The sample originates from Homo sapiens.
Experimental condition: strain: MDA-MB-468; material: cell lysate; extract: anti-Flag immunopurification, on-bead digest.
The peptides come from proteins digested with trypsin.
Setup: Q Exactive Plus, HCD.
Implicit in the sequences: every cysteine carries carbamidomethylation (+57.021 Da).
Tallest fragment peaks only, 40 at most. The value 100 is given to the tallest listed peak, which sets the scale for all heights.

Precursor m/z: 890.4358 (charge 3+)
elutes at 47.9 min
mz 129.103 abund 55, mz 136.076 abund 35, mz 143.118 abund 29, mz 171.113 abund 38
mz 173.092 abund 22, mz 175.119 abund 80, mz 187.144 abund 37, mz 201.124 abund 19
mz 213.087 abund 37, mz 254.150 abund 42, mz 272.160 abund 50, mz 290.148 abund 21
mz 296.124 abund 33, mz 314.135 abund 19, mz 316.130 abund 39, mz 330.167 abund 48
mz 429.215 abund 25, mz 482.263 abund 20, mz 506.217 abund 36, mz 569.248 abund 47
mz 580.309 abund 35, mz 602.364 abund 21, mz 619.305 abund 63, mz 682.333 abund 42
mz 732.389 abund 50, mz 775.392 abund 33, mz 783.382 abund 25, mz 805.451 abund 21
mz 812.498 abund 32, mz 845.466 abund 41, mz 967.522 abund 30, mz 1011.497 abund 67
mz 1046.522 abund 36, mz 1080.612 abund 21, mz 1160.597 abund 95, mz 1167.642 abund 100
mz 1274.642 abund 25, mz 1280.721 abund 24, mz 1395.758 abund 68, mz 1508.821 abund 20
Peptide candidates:
* TCAVHITLDPDTANPW(diox)LILSEDR [85%]
Precursor error: +2.0 ppm | Share of listed intensity explained: 48% | Bond coverage: 12 of 22 | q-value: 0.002 | Source protein: E3 ubiquitin-protein ligase TRIM21 (TRIM21, P19474) | Location: 284-306 | Taxon: Homo sapiens | Measured neutral mass: 2668.286 Da | Stretches of unproven order: T1-H5, L8-D9, P10-A13, P15-W16, S20-E21
Peaks accounted for:
mz 129.103 abund 55 <?>, mz 136.076 abund 35 <?>, mz 143.118 abund 29 <?>, mz 171.113 abund 38 <?>
mz 173.092 abund 22 <?>, mz 175.119 abund 80 <y1>, mz 187.144 abund 37 <?>, mz 201.124 abund 19 <?>
mz 213.087 abund 37 <?>, mz 254.150 abund 42 <?>, mz 272.160 abund 50 <?>, mz 290.148 abund 21 <y2>
mz 296.124 abund 33 <internal PDT-H2O>, mz 314.135 abund 19 <internal PDT>, mz 316.130 abund 39 <?>, mz 330.167 abund 48 <internal TLD>
mz 429.215 abund 25 <internal PW(diox)L>, mz 482.263 abund 20 <?>, mz 506.217 abund 36 <y4>, mz 569.248 abund 47 <b5>
mz 580.309 abund 35 <?>, mz 602.364 abund 21 <?>, mz 619.305 abund 63 <y5>, mz 682.333 abund 42 <b6>
mz 732.389 abund 50 <y6>, mz 775.392 abund 33 <?>, mz 783.382 abund 25 <b7>, mz 805.451 abund 21 <?>
mz 812.498 abund 32 <?>, mz 845.466 abund 41 <y7>, mz 967.522 abund 30 <?>, mz 1011.497 abund 67 <b9>
mz 1046.522 abund 36 <y8-NH3>, mz 1080.612 abund 21 <?>, mz 1160.597 abund 95 <y9>, mz 1167.642 abund 100 <?>
mz 1274.642 abund 25 <y10>, mz 1280.721 abund 24 <?>, mz 1395.758 abund 68 <?>, mz 1508.821 abund 20 <?>